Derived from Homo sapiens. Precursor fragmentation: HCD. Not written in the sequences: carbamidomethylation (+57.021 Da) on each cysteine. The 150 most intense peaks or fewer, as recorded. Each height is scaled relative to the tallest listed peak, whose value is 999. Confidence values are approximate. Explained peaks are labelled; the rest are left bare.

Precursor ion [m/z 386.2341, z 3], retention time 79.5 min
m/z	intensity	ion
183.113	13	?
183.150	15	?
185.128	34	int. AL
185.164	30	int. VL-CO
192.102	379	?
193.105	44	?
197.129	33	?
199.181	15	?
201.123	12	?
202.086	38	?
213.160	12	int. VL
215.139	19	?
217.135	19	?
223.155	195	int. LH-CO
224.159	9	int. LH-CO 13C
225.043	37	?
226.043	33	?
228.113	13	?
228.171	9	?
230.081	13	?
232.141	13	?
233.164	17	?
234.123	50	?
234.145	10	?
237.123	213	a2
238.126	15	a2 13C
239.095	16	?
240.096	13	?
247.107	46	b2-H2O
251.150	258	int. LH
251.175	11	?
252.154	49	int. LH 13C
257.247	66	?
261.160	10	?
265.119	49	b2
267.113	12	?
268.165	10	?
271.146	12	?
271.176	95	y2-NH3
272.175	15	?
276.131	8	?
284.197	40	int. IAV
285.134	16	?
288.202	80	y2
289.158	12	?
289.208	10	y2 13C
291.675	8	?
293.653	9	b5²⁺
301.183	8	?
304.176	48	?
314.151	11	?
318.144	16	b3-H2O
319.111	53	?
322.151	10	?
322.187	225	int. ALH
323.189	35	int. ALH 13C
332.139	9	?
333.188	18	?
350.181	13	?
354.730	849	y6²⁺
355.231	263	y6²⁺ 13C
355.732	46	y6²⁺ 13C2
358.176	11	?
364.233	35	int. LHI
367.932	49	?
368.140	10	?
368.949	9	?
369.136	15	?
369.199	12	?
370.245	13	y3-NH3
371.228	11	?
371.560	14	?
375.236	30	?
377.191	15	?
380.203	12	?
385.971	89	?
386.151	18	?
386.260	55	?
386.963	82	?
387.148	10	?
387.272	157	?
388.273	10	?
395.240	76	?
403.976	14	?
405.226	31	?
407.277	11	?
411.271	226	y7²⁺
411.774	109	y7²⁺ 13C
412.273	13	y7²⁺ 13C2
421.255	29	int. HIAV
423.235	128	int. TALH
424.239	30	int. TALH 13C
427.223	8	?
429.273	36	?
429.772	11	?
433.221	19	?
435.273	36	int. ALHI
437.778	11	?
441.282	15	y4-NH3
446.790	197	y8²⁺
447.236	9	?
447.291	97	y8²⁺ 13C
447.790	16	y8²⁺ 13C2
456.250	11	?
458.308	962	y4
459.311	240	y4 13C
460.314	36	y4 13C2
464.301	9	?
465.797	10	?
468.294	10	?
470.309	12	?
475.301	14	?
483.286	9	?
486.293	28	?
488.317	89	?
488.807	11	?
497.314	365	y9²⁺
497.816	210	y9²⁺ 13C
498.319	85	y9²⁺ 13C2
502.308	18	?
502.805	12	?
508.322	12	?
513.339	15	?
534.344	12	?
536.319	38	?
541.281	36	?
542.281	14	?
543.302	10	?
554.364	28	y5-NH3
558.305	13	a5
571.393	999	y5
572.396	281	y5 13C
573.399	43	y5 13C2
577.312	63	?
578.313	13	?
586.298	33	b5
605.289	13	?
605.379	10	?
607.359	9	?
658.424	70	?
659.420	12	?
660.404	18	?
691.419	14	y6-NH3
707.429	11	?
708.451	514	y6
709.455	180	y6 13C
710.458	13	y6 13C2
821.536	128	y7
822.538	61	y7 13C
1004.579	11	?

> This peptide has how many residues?
10 residues long.

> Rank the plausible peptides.
YTALHIAVLR (99%)

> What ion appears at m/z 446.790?
The identity of the m/z 446.790 peak is y8²⁺: the last 8 residues (ALHIAVLR), charge 2+.